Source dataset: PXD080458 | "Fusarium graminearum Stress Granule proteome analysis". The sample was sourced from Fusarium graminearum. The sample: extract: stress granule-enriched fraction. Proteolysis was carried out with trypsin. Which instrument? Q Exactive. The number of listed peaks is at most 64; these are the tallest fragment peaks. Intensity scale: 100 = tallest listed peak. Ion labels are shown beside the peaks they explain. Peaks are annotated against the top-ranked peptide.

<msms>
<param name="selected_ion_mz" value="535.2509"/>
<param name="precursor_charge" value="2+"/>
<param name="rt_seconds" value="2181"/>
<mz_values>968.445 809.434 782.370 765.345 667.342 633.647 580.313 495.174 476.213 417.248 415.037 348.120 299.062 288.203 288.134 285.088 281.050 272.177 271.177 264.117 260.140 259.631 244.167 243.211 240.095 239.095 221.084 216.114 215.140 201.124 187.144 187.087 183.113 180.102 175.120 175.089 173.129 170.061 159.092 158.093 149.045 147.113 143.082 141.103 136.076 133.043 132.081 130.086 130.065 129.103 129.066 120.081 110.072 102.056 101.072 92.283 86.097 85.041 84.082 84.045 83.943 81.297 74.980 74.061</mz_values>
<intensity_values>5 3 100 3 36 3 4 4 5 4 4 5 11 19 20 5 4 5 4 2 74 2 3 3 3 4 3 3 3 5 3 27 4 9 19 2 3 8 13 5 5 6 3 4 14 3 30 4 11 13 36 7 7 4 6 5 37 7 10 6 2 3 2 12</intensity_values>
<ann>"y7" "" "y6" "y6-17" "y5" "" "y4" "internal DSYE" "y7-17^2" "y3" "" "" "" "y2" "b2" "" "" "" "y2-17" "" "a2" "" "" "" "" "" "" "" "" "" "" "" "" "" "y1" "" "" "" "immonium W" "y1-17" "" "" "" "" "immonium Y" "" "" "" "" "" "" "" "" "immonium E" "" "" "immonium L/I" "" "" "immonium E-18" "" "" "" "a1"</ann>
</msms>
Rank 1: TWDSYELR (high, 99%)
Modified residues: none
Molecular formula: C48H68N12O16
Calculated mass: 1068.4876 Da
Matched intensity: 57%
Source protein: Small ribosomal subunit protein uS10 (FUG_LOCUS407419, A0A2H3HTE5)
Organism: Gibberella zeae
Measured neutral mass: 1068.487 Da
Order not shown by the fragments: none